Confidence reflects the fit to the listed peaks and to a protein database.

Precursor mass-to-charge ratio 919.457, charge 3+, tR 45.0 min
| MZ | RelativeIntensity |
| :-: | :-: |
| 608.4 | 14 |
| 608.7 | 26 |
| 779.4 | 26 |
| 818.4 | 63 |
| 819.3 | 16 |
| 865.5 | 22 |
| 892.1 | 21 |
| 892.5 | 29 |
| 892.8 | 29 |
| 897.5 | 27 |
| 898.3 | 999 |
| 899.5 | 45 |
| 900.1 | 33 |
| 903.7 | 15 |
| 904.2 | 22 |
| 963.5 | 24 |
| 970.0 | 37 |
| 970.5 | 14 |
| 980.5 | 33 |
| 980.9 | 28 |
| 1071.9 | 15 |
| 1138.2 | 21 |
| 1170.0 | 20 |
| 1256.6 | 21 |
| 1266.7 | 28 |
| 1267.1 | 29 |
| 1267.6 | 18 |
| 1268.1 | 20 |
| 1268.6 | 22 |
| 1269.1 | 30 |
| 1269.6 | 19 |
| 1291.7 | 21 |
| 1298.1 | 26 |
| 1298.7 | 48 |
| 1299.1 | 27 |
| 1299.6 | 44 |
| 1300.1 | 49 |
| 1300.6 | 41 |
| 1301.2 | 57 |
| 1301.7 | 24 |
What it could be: {"[+304.2071]-LC[+57.0215]NSPSPQM[+15.9949]NGK[+304.2071]PC[+57.0215]EGEAR": "strong, 90%"}
Chemical formula: C100[13C]14H188N30[15N]4O38S3 | Theoretical neutral mass: 2755.3337 Da | Matched intensity: 10% | Backbone bonds with an ion: 4 of 18 | Measured neutral mass: 2755.349 Da | Residues the ladder does not order: L1-S4, P5-S6, P7-K12, P13-A18
Annotated peaks:
779.4 → b4
818.4 → y7
819.3 → y7 M+1
897.5 → y13^2+
963.5 → b6
970.0 → b12^2+
1291.7 → b18^2+

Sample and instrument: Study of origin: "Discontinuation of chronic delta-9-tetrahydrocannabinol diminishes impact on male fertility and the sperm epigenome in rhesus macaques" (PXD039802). The sample was sourced from Macaca mulatta. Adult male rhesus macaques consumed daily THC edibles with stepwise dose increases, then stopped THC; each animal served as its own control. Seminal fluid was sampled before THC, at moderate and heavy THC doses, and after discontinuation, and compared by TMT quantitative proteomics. Sample details: run type: fraction series; material: seminal fluid; mixed conditions: pre-THC, moderate THC, heavy THC and post-discontinuation samples plus pooled reference. The sample was digested using trypsin. The mass spectrometer was Orbitrap Fusion. Fragment tolerance: 0.5 m/z.